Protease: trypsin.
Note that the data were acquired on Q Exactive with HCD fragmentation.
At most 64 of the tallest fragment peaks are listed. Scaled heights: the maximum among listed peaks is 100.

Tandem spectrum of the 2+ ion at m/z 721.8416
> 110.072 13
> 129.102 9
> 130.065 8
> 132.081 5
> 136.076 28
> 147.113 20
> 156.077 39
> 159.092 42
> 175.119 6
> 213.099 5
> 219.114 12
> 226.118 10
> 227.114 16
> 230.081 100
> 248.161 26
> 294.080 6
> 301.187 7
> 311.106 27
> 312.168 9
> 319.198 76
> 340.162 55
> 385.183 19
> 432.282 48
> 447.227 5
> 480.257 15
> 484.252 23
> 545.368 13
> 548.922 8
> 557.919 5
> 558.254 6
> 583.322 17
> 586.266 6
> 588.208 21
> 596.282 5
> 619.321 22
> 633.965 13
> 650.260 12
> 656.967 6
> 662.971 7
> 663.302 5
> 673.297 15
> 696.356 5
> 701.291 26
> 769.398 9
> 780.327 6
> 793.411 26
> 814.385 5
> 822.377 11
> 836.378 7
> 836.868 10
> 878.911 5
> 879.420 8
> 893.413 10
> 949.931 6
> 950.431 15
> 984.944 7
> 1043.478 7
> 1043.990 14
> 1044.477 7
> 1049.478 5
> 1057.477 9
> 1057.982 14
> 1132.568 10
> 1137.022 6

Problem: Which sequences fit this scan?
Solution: YM(ox)PQNPC(triox)IIATK, probability 90%

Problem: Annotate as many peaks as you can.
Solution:
  129.102 y1-H2O
  136.076 Y immonium
  147.113 y1
  248.161 y2
  301.187 y3-H2O
  311.106 b2
  319.198 y3
  340.162 internal PQN
  432.282 y4
  545.368 y5
  586.266 b5-CH4SO
  588.208 internal PQNPC(triox)
  650.260 b5
  696.356 y6
  701.291 internal PQNPC(triox)I
  793.411 y7
  1132.568 y10

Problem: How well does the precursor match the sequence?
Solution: theoretical_mz=721.8363; error=+7.3 ppm.

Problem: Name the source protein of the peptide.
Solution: Histone-binding protein RBBP4 (RBBP4, Q09028), residues 132 to 143.